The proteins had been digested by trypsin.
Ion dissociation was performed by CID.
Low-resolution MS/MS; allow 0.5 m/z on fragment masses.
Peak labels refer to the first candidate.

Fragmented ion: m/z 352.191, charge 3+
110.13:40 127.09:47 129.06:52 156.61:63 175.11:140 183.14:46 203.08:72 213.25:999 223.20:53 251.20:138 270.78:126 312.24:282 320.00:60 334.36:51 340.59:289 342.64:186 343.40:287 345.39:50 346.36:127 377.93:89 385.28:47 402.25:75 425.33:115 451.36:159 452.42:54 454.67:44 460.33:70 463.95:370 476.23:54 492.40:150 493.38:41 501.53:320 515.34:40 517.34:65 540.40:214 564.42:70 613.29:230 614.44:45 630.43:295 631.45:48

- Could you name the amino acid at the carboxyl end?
  It is arginine (R).

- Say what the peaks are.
  110.13 imm H; 156.61 y2++; 175.11 y1; 213.25 y3++; 270.78 y4++; 312.24 y2; 346.36 precursor-H2O+++; 377.93 y6++; 402.25 b4; 425.33 y3; 463.95 y8++; 515.34 b5; 540.40 y4; 613.29 b6-NH3; 614.44 b6-NH3 13C; 630.43 b6; 631.45 b6 13C

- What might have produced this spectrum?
  KGDTLDIHR, probability 0.99

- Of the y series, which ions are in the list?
  y1, y2, y3, y4, y6 and y8.

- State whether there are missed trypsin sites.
  Yes, 1: after K1.

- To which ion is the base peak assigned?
  What appears at m/z 213.25 is y3++, namely the last 3 residues (IHR), charge 2+.

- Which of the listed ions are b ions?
  b4, b5 and b6.